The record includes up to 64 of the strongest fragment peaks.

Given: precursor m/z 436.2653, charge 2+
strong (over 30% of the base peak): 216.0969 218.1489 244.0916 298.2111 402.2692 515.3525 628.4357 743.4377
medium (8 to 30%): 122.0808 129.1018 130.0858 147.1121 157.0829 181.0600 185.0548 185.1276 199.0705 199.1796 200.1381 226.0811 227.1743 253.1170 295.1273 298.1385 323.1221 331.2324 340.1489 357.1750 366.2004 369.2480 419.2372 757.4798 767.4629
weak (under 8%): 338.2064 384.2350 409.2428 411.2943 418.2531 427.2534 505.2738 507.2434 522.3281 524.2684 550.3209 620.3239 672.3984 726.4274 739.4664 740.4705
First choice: NELIAIAK, probability 99%
Formula: C39H70N10O12
Theoretical neutral mass: 870.5175 Da
Error: -1.6 ppm
Explained intensity: 70%
Bonds covered: 7 of 7
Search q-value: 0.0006
Protein's organism: Spironucleus salmonicida
Fragment annotation:
129.1018  y1-H2O
130.0858  y1-NH3
147.1121  y1
185.1276  IA internal
199.1796  LI-CO internal
200.1381  y2-H2O
216.0969  a2
218.1489  y2
226.0811  b2-H2O
227.1743  LI internal
244.0916  b2
298.2111  LIA internal
331.2324  y3
340.1489  b3-NH3
357.1750  b3
369.2480  IAIA internal
402.2692  y4
411.2943  LIAI internal
427.2534  ELIA internal
515.3525  y5
524.2684  b5-NH3
628.4357  y6
739.4664  y7-H2O
757.4798  y7

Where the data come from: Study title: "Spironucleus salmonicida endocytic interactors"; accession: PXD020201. Sample organism: Spironucleus salmonicida. Conditions of this sample: extract: native anti-HA co-immunoprecipitation eluate. Protease for the digest: trypsin. These spectra were measured on Orbitrap Fusion Lumos.